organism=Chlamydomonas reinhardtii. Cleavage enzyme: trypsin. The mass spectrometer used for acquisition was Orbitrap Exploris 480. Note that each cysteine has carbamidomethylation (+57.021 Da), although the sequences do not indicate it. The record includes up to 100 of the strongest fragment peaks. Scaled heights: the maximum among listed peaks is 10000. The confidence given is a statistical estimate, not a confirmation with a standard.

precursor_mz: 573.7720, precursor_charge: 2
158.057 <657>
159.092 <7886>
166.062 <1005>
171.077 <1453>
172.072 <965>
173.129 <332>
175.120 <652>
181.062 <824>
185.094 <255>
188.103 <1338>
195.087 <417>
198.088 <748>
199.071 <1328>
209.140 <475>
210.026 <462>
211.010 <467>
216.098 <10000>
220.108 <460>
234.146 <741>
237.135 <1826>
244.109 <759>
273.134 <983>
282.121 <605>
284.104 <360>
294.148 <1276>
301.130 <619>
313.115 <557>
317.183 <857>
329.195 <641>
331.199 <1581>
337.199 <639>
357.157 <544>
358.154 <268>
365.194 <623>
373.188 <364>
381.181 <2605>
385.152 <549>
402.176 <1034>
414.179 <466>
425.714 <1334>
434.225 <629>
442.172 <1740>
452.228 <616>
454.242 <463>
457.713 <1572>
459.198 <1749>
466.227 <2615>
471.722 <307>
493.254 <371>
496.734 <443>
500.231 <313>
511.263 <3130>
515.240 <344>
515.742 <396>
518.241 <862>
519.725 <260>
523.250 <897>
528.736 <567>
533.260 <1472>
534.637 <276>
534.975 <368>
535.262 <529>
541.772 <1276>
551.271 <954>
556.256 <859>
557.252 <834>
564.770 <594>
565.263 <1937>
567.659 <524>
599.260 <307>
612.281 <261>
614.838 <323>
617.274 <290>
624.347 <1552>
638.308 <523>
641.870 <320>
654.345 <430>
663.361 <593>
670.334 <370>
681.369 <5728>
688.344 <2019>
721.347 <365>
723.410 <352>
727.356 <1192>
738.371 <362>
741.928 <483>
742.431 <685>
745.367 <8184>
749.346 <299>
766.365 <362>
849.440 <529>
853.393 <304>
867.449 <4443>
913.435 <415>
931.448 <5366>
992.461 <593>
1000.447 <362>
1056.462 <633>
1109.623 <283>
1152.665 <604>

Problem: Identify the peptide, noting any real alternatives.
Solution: TNWGIGHSM(ox)K (99%)

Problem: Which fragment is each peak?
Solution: 294.148: y2 +M(ox)K, 381.181: y3 +S, 518.241: y4 +H, 688.344: y6 +IG, 745.367: y7 +G, 373.188: y7++, 931.448: y8 +W, 466.227: y8++, 523.250: y9++ +N, 216.098: b2 +TN, 402.176: b3 +W, 459.198: b4 +G, 766.365: b7 +IGH, 853.393: b8 +S, 317.183: y3-CH4SO, 454.242: y4-CH4SO, 500.231: y4-H2O, 511.263: y5-CH4SO, 557.252: y5-H2O, 624.347: y6-CH4SO, 670.334: y6-H2O, 681.369: y7-CH4SO, 727.356: y7-H2O, 867.449: y8-CH4SO, 913.435: y8-H2O, 434.225: y8-CH4SO++, 457.713: y8-NH3++, 198.088: b2-H2O, 199.071: b2-NH3, 385.152: b3-NH3, 442.172: b4-NH3, 612.281: b6-NH3, 188.103: a2, 738.371: a7, 541.772: prec-CH4SO++, 564.770: prec-H2O++, 565.263: prec-NH3++, 195.087: internal GH, 244.109: internal WG, 273.134: internal NW-CO, 282.121: internal GHS, 301.130: internal NW, 358.154: internal NWG, 365.194: internal GIGH, 159.092: imm(W)

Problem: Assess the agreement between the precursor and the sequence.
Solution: Computed m/z 573.7717, giving +0.6 ppm error.

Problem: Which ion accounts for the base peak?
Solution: m/z 216.098 represents b2, namely the first 2 residues (TN), charge 1+.

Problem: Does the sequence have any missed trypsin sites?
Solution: Zero.